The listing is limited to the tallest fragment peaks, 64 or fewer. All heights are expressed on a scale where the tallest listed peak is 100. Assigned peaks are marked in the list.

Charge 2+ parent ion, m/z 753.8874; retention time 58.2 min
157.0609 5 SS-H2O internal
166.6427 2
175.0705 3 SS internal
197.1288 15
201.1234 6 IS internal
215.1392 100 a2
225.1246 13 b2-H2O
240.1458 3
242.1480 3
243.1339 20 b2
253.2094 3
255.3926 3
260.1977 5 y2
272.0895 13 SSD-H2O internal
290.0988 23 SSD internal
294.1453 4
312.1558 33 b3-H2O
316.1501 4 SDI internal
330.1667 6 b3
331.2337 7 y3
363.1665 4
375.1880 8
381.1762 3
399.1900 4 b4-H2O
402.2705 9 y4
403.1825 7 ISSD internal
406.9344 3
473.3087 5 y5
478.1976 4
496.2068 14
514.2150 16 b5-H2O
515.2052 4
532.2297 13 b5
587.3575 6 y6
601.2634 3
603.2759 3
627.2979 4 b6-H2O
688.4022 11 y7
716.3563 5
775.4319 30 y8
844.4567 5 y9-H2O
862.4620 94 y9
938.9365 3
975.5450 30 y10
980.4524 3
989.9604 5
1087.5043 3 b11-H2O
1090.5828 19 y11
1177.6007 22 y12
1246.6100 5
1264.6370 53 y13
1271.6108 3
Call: EISSDISSTNAAALK (confident)
Chemical formula: C62H107N17O26 | Calculated monoisotopic mass: 1505.7573 Da | Bonds covered: 12 of 14 | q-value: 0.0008 | Organism: Ramazzottius varieornatus | Observed mass: 1505.760 Da | Order not fixed by the main ion series: E1-I2, L14-K15

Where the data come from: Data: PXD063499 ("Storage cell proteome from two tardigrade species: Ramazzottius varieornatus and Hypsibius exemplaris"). Organisms in this study: Ramazzottius varieornatus and Hypsibius exemplaris. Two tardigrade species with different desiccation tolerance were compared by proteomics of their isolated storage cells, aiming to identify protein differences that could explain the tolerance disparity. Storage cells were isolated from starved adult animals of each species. Experimental condition: material: storage cells; treatment: starved 48 h. The sample was digested using trypsin. Fragment spectra were generated by HCD and measured on Orbitrap Exploris 480.